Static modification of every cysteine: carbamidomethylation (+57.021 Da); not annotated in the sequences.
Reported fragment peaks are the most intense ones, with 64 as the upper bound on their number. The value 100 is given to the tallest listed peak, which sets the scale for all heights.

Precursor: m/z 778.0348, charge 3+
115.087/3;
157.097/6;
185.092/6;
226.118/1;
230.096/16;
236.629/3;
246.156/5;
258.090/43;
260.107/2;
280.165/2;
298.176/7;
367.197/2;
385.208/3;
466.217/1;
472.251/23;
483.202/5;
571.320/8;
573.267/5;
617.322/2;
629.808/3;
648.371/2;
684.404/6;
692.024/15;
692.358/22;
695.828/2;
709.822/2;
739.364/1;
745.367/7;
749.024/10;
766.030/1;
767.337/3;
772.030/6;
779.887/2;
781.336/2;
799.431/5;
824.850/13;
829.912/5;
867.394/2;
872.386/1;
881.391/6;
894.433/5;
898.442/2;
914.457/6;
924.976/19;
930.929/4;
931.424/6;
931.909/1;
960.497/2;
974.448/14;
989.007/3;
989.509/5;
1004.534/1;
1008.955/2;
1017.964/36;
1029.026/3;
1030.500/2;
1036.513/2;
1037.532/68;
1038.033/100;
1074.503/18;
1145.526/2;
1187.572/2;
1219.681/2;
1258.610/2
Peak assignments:
y(17)^2: 1017.964
y(4): 472.251
y(16)^2: 974.448
b(14)^2: 824.850
y(19)^3: 749.024
y(5): 571.320
b(3): 298.176
b(2): 185.092
b(15)^2: 881.391
p-H2O^3: 772.030
a(2): 157.097
y(8): 914.457
y(6): 684.404
b(8): 931.424
y(2): 246.156
y(14)^2: 829.912
b(10)^2: 573.267
y(15)^2: 894.433
y(7): 799.431
b(16)^2: 930.929
b(13)^2: 767.337
b(11)^2: 629.808
b(4): 385.208
y(4)^2: 236.629
y(10): 1187.572
b(10): 1145.526
b(12)^2: 709.822
y(17)-H2O^2: 1008.955
b(3)-H2O: 280.165
b(11): 1258.610
b(9): 1030.500
b(4)-H2O: 367.197
b(15)-H2O^2: 872.386
b(8)^2: 466.217
Leading candidate: SPLSCETRVDLCDDLVPEAR, probability 0.98
Calculated mass: 2331.0835 Da | Share of listed intensity explained: 38% | Backbone bonds with an ion: 16 of 19 | Precursor neutral mass: 2331.083 Da

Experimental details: Experimental condition: run type: standard. Fragmentation method: HCD. These are synthetic peptides, not a digest.